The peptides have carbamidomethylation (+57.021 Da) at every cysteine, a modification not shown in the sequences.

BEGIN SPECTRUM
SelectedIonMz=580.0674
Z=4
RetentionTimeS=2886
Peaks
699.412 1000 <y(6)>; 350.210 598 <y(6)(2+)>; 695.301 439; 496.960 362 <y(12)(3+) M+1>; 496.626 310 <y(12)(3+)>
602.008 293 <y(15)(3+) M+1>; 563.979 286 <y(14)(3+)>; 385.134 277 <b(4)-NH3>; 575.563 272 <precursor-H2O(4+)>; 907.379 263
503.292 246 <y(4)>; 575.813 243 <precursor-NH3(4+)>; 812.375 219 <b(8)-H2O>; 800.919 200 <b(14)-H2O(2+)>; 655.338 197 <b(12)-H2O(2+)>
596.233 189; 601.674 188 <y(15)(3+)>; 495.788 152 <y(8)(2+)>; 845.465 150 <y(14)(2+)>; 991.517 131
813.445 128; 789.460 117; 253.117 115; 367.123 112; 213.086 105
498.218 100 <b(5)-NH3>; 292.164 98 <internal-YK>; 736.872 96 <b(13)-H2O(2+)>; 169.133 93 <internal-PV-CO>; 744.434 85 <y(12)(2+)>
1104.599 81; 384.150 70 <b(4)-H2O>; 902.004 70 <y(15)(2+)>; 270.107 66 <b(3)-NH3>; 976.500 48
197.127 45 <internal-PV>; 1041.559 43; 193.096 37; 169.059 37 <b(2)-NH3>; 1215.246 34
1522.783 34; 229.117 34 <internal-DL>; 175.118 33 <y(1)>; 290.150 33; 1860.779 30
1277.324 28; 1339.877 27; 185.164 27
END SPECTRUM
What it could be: {"QGTDLLSDIRLDYKPVVQTR": "90%"}
Modified residues: none; Mass error: -1.4 ppm; Intensity explained: 74%; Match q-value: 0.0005; Protein match: Succinate dehydrogenase flavoprotein subunit (sdhA, I7FYK4); Residues: 557-576; Taxon: Mycolicibacterium smegmatis; Precursor neutral mass: 2316.240 Da

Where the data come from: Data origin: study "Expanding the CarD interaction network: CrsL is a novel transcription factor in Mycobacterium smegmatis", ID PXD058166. Organism: Mycolicibacterium smegmatis. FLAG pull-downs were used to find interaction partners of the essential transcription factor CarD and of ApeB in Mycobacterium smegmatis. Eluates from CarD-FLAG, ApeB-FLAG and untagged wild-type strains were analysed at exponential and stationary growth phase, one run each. Digestion enzyme: trypsin. MS/MS on Orbitrap Fusion Lumos, fragmentation by HCD.